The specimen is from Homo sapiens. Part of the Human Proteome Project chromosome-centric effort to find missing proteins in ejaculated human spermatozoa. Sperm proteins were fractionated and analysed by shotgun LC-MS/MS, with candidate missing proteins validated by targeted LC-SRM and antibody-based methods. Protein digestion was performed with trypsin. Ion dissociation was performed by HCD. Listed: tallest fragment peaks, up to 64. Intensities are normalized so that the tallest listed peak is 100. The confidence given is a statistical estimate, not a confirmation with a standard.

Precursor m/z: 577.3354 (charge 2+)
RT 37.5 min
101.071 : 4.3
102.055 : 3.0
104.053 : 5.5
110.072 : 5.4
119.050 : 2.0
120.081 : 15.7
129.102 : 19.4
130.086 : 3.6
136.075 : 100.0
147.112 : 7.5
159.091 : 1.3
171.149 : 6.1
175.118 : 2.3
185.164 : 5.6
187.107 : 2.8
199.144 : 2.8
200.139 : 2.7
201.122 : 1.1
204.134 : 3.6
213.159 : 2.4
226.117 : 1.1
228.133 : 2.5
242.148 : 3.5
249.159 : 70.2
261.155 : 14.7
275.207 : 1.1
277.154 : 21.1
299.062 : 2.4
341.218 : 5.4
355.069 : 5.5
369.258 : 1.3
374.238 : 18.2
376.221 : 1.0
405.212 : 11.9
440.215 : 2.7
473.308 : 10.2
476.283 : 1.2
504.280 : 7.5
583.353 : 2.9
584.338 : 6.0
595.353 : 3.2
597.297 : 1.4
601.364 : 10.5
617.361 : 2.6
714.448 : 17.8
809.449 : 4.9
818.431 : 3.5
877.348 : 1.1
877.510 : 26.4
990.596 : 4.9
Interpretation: YLYLQVLGGK
Probability: 99%
Modified residues: none
Molecular formula: C56H88N12O14
Calculated monoisotopic mass: 1152.6543 Da
Precursor error: +1.7 ppm
Backbone bonds with an ion: 9 of 9
Source protein: Centrosomal protein of 76 kDa (CEP76, Q8TAP6)
Protein positions: 107-116
Species: Homo sapiens
Observed mass: 1152.656 Da
Ion assignments:
- 147.112: y1
- 204.134: y2
- 261.155: y3
- 374.238: y4
- 473.308: y5
- 601.364: y6
- 714.448: y7
- 877.510: y8
- 990.596: y9
- 277.154: b2
- 440.215: b3
- 129.102: y1-H2O
- 130.086: y1-NH3
- 187.107: y2-NH3
- 584.338: y6-NH3
- 249.159: a2
- 185.164: internal-VL-CO
- 200.139: internal-QV-CO
- 213.159: internal-VL
- 228.133: internal-QV
- 242.148: internal-LQ
- 341.218: internal-LQV
- 405.212: internal-YLQ
- 504.280: internal-YLQV
- 101.071: immonium Q
- 136.075: immonium Y